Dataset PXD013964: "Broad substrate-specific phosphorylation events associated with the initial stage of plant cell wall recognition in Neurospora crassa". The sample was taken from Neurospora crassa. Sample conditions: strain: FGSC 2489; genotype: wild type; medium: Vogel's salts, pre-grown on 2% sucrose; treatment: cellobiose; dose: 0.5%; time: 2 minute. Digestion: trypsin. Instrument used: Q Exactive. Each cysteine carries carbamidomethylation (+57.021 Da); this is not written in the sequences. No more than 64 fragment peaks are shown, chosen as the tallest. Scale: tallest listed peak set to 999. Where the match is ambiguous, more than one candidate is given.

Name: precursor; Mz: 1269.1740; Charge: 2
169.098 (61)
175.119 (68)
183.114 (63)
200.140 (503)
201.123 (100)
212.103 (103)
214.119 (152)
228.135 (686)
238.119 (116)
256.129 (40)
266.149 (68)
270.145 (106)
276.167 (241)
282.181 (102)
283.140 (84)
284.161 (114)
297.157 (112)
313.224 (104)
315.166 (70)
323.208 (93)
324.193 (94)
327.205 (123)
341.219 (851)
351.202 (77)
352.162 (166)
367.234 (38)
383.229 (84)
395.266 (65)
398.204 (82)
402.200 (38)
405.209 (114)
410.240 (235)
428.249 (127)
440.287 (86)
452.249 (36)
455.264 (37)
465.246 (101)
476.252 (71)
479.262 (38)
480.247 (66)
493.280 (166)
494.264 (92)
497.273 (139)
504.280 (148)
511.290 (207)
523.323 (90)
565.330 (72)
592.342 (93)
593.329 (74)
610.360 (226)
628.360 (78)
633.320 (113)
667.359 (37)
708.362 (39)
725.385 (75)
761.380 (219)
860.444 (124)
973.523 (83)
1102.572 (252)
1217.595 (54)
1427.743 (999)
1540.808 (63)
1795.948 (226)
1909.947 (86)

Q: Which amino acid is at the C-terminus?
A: R, arginine.

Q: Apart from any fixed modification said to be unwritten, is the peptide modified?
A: No, none.

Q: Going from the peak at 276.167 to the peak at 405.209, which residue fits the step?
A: With a residue mass of 129.043, glutamate (E) matches the gap of 129.042.

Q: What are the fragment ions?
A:
PA internal	169.098
y1	175.119
LS-H2O internal	183.114
a2	200.140
LS internal	201.123
NP internal	212.103
VN internal	214.119
b2	228.135
PAS-H2O internal	238.119
PAS internal	256.129
y2	276.167
NPA internal	283.140
TVN-H2O internal	297.157
a3	313.224
TVN internal	315.166
b3-H2O	323.208
b3-NH3	324.193
b3	341.219
STVN internal	402.200
y3	405.209
b4-H2O	410.240
b4	428.249
y4	504.280
b5-H2O	511.290
b6-H2O	610.360
b6	628.360
y5	633.320
b7-NH3	725.385
y6	761.380
y7	860.444
y8	973.523
y9	1102.572
y10	1217.595
y12	1427.743
y13	1540.808
y16	1795.948

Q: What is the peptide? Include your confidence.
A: NLLSTVNPASIPIDELVQEVETR
Confidence in the match: 99%

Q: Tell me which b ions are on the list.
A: b2, b3, b4 and b6.

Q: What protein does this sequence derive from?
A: Clathrin heavy chain (NCU02510, Q7SHV2), residues 838 to 860.

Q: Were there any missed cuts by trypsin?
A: The peptide contains none.

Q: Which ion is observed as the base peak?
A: The ion y12 gives the peak at m/z 1427.743; it corresponds to the last 12 residues (PIDELVQEVETR), charge 1+.